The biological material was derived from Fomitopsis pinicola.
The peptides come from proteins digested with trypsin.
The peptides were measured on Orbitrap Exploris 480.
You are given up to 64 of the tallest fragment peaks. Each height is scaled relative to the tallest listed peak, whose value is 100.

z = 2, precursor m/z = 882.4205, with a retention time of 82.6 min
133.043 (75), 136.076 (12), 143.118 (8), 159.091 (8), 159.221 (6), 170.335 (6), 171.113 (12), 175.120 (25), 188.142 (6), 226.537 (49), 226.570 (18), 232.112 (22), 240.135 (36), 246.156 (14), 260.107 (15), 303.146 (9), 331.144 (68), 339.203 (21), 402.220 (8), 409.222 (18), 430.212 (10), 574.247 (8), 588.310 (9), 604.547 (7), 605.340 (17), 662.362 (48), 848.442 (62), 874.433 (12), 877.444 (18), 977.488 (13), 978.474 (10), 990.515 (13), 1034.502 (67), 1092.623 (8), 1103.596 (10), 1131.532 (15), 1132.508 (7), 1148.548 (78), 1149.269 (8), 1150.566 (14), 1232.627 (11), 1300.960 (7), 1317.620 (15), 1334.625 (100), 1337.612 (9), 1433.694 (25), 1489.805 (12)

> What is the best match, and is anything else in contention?
GLC[Carbamidomethyl]VWNGEWGPVYAR (confidence 0.99)

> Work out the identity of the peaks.
133.043 is imm(C(cam)); 136.076 is imm(Y); 143.118 is a2+; 159.091 is imm(W); 171.113 is b2+; 175.120 is y1+; 232.112 is internal C[Carbamidomethyl]V-CO; 246.156 is y2+; 260.107 is internal C[Carbamidomethyl]V; 303.146 is a3+; 331.144 is b3+; 402.220 is a4+; 409.222 is y3+; 430.212 is b4+; 588.310 is y5-NH3+; 605.340 is y5+; 662.362 is y6+; 848.442 is y7+; 977.488 is y8+; 1034.502 is y9+; 1131.532 is y10-NH3+; 1148.548 is y10+; 1334.625 is y11+; 1337.612 is b12-H2O+; 1433.694 is y12+